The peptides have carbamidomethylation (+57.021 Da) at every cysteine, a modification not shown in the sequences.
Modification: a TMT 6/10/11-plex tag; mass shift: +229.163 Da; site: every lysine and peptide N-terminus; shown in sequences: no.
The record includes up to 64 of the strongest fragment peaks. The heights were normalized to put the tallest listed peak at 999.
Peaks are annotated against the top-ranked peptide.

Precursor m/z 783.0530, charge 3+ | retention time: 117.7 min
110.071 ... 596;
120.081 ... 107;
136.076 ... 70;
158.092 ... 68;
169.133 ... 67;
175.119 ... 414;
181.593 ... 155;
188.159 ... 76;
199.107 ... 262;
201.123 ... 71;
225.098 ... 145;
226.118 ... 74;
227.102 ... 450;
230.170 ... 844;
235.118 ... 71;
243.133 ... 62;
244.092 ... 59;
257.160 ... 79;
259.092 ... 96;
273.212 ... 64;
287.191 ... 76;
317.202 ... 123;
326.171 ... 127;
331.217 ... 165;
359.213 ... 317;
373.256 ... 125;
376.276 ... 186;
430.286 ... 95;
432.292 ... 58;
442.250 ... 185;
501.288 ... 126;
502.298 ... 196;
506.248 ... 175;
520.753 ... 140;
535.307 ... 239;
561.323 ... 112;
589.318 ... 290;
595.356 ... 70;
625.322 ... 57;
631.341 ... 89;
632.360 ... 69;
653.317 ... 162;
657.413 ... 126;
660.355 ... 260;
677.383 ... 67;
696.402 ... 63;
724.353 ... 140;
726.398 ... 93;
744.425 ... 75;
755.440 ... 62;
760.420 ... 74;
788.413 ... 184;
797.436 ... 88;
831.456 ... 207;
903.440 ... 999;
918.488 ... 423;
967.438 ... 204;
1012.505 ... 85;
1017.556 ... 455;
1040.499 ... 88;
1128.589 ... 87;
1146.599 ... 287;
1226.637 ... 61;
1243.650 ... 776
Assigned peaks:
- 175.119: y1 +R
- 373.256: y3 +VV
- 502.298: y4 +E
- 631.341: y5 +E
- 744.425: y6 +L
- 831.456: y7 +S
- 918.488: y8 +S
- 1017.556: y9 +V
- 1146.599: y10 +E
- 1243.650: y11 +P
- 359.213: b1 +E
- 506.248: b2 +M(+15.99)
- 653.317: b3 +F
- 724.353: b4 +A
- 967.438: b6 +QD
- 158.092: y1-NH3
- 257.160: y2-NH3
- 1128.589: y10-H2O
- 442.250: b2-CH4SO
- 589.318: b3-CH4SO
- 660.355: b4-CH4SO
- 788.413: b5-CH4SO
- 903.440: b6-CH4SO
- 1040.499: b7-CH4SO
- 331.217: a1
- 625.322: a3
- 199.107: int PE-CO
- 201.123: int SL
- 227.102: int PE
- 235.118: int HP
- 243.133: int LE
- 244.092: int QD
- 259.092: int EE
- 326.171: int PEV
- 110.071: imm H
- 120.081: imm F
- 230.170: intact tag
Top hit: EM(+15.99)FAQDHPEVSSLEEVVR
ID confidence: secure, 99%
Competing matches: none in contention
Chemical formula: C98[13C]4H160N25[15N]O35S; Calculated monoisotopic mass: 2346.1365 Da; Bonds covered: 15 of 17; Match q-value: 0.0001

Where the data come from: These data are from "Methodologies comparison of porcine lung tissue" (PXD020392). Sampled organism(s): Sus scrofa domesticus. Conditions of this sample: material: lung tissue; tmt mix: control and hydrogen sulfide inhalation lung samples; fraction: fraction 4. Digest: trypsin. The measurements used Orbitrap Fusion Lumos as the mass spectrometer and HCD for fragmentation.